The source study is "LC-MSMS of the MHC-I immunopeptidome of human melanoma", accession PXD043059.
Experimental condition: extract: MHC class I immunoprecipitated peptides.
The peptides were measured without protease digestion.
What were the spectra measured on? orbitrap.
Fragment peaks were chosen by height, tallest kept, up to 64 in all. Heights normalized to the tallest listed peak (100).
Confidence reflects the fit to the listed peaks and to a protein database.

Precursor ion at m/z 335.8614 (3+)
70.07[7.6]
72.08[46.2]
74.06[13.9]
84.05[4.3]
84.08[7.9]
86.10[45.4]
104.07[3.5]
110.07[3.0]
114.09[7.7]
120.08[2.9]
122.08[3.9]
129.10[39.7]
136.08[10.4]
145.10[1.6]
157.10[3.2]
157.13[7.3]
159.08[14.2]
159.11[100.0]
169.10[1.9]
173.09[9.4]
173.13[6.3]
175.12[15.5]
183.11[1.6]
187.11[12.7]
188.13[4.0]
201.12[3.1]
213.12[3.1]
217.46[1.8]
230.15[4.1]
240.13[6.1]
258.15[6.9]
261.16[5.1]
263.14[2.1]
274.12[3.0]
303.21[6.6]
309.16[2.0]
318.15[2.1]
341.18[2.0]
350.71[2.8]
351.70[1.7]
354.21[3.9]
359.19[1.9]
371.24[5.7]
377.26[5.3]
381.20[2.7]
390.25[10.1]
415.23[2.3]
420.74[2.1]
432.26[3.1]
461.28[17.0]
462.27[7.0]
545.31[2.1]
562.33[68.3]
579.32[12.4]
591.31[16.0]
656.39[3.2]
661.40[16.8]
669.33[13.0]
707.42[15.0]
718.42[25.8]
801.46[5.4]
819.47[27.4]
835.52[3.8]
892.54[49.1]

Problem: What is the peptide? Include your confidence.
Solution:
#1 SVTGVTASKR (prob. 99%)

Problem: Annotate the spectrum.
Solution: {"V immonium": 72.08, "T immonium": 74.06, "K-NH3 immonium": 84.08, "int(GV-CO)": 129.10, "int(TA-CO)": 145.10, "int(GV)": 157.10, "int(TG)": 159.08, "a2": 159.11, "b2-H2O": 169.10, "int(TA)": 173.09, "int(VT-CO)": 173.13, "y1": 175.12, "int(VT-H2O)": 183.11, "b2": 187.11, "int(VT)": 201.12, "int(VTG-H2O)": 240.13, "int(VTG)": 258.15, "y2": 303.21, "y7-H2O^2": 350.71, "int(TGVT)": 359.19, "y3": 390.25, "y4": 461.28, "y5-NH3": 545.31, "y5": 562.33, "y6": 661.40, "y7": 718.42, "y8-H2O": 801.46, "y8": 819.47}

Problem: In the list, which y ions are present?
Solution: y1, y2, y3, y4, y5, y6, y7 and y8.

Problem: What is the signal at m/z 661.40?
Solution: The peak at m/z 661.40 is y6: the last 6 residues (VTASKR), charge 1+.

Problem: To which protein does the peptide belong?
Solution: Chromodomain Y-like protein (CDYL, Q9Y232), residues 304 to 313.